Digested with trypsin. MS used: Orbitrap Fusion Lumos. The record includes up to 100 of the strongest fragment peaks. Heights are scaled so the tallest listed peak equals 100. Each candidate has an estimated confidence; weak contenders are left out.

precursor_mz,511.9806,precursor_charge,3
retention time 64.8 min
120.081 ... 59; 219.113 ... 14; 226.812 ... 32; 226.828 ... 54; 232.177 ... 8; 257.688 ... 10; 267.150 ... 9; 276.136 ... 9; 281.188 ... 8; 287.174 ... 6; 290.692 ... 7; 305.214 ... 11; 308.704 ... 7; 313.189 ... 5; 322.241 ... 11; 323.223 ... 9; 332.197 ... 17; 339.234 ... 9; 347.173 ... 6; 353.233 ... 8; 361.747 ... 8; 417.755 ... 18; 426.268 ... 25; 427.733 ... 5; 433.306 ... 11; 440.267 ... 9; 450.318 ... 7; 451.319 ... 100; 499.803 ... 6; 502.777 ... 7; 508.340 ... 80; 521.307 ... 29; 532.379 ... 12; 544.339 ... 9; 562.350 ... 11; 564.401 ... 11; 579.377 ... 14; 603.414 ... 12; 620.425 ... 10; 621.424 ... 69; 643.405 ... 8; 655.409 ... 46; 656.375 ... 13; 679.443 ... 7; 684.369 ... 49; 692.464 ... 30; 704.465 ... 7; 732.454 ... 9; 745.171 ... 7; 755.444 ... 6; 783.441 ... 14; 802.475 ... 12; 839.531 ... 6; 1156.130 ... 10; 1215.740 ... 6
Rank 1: K(tmtpro)VAEFFGK(tmtpro) [50%]; (tmtpro)-KVAEFFGK(tmtpro) [40%]
Ion assignments (best match):
  451.319 y1
  508.340 y2
  655.409 y3
  802.475 y4
  532.379 b2
  603.414 b3
  732.454 b4
  440.267 b5²⁺
  433.306 y1-H2O
  257.688 b2-H2O²⁺
  704.465 a4
  120.081 immonium F
  305.214 tag ion